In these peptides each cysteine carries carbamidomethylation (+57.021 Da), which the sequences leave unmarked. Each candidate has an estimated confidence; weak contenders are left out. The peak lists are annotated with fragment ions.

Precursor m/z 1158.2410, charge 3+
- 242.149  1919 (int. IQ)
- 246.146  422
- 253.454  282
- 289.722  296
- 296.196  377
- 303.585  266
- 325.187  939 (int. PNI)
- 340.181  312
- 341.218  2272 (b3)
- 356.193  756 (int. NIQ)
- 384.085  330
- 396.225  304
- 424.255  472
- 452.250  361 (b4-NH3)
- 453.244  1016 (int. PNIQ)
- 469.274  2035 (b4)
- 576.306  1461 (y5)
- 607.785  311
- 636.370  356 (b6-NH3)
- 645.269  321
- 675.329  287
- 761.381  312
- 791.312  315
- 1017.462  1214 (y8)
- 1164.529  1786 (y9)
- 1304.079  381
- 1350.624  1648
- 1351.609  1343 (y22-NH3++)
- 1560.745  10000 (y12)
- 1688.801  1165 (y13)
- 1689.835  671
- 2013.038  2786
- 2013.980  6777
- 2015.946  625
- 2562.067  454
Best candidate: LNIQLATIDEEGYPNIQPIWFYYDRESGK
Estimated confidence: 90%
Precursor error: +0.7 ppm | Share of listed intensity explained: 60% | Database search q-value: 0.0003 | Protein's organism: Nitrososphaera viennensis

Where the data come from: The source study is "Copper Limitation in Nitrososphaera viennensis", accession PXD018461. The sample under study is from Nitrososphaera viennensis EN76. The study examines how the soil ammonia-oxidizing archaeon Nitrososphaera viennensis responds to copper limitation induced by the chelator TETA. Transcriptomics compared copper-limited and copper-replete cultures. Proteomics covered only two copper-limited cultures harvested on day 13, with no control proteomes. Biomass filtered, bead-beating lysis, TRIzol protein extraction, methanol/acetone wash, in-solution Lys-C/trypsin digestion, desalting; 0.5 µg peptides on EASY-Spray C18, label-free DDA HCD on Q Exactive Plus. Peptides were produced with trypsin as the protease. Run on Q Exactive Plus. Fragments with a clear isotope pattern were recalculated as singly charged ions.